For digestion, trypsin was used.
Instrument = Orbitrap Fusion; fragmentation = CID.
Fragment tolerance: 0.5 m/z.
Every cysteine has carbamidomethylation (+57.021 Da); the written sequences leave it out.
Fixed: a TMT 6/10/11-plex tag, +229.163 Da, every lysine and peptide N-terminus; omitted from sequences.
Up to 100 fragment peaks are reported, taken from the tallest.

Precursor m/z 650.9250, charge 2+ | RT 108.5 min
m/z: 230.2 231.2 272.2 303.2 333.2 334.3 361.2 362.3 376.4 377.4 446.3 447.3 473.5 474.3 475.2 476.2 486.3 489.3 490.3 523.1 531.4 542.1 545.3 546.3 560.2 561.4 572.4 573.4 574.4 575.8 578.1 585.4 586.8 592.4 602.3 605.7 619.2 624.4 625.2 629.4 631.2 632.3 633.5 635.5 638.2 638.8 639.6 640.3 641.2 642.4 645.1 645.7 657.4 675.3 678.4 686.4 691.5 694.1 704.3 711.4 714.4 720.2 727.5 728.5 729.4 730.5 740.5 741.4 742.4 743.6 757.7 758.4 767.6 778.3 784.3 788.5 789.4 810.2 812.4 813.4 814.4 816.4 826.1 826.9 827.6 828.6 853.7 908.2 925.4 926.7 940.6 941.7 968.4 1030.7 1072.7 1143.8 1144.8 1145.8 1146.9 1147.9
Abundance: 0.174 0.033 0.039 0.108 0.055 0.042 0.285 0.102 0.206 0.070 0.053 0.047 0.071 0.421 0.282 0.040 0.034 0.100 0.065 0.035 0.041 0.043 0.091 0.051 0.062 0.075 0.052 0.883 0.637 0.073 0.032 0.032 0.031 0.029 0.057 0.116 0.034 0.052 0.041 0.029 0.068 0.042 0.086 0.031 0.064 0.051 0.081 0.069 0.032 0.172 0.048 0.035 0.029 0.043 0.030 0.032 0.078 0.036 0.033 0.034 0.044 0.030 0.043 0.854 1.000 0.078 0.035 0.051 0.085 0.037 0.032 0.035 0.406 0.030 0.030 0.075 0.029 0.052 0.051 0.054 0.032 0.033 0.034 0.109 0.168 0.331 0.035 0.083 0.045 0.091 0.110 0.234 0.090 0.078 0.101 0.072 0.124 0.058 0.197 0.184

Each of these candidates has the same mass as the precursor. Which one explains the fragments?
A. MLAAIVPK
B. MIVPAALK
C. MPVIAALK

Choice B (MIVPAALK). b and y ions matched in the spectrum: 11 for A, 13 for B and 9 for C.

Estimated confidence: 0.99
Fragment ions: {"a1": 333.2, "b1": 361.2, "y1": 376.4, "y1 iso1": 377.4, "a2": 446.3, "b2": 474.3, "y2": 489.3, "a3": 545.3, "b3": 573.4, "y5": 728.5, "b5": 741.4, "b6": 812.4, "y6": 827.6, "y7": 940.6}